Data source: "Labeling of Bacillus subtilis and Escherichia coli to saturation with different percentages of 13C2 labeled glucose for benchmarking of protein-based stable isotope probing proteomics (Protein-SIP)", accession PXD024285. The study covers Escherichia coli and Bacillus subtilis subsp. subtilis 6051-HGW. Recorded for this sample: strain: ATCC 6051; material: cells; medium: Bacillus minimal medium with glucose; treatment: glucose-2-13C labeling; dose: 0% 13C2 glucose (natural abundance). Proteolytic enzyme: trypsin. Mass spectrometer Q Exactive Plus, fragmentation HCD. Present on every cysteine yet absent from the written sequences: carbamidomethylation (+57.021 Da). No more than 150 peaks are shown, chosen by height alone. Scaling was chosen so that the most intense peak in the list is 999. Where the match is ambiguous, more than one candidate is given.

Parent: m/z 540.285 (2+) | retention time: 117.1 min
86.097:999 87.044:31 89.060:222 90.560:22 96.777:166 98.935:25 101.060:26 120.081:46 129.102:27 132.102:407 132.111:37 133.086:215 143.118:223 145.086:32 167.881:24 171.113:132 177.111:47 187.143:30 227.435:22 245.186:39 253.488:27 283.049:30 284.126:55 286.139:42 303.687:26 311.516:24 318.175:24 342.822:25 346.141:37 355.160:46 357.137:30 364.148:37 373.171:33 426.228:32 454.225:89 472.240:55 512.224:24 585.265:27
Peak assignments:
ion	m/z
y1	132.102
y2	245.186
b2	171.113
b3	286.139
b4	373.171
b5	472.240
b4-H2O	355.160
b5-H2O	454.225
a2	143.118
int(FDT-H2O)	346.141
int(FDT)	364.148
imm L/I	86.097
imm F	120.081
Best match: AVDSVFDTIL 99%
Modifications: none
Intensity explained: 64%
Bonds covered: 6 of 9
Neutral mass: 1078.555 Da
Cleavage: one end was not made by the enzyme
Residues the ladder does not order: A1-V2, F6-T8